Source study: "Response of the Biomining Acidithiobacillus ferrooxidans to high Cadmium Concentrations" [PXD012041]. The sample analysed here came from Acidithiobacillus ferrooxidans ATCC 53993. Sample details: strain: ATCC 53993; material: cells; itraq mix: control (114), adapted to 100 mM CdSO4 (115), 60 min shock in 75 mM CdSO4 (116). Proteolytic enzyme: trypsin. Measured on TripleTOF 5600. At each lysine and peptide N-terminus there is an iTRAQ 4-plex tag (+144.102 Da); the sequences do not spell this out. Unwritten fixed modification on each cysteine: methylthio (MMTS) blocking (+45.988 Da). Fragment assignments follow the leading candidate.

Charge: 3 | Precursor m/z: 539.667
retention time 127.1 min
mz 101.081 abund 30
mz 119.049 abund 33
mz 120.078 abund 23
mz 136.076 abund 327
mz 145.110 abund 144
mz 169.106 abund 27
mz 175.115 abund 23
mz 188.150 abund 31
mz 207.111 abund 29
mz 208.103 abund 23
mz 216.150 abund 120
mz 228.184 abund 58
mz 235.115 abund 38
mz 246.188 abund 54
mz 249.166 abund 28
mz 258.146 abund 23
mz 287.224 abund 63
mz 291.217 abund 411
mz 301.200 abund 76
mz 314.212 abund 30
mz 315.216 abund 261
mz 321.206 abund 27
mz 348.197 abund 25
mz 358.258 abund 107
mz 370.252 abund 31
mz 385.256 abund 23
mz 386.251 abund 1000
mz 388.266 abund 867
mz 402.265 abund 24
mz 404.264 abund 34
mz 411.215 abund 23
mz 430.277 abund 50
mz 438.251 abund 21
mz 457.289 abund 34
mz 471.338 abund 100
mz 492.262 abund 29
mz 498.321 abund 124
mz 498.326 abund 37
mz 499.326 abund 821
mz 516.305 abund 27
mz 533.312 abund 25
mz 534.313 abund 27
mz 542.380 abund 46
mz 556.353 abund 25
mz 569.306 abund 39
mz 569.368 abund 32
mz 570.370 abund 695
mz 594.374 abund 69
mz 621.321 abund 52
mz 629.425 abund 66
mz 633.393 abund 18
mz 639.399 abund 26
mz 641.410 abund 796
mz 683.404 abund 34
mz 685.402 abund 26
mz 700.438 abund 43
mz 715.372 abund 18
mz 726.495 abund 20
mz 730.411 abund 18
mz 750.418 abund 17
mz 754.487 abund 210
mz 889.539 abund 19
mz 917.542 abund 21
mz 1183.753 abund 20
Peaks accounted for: y1 (291.22), y2 (388.27), y5 (700.44), b1 (216.15), b2 (315.22), b3 (386.25), b5 (570.37), b6 (641.41), b7 (754.49), b8 (917.54), a1 (188.15), a2 (287.22), a3 (358.26), a5 (542.38), a7 (726.50), imm(Y) (136.08), tag ion (145.11)
Putative peptide: AVAIAALYALQPK - 99%
Calculated mass: 1615.9905 Da | Explained intensity: 68% | Bond coverage: 9 of 12 | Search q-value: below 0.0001 | Protein match: ADP-ribosylglycohydrolase family protein (DN052_12335, A0A2W1KLV4) | Residues: 141-153 | Protein's organism: Acidithiobacillus ferrooxidans | Order taken from the database: I4-A5, A9-Q11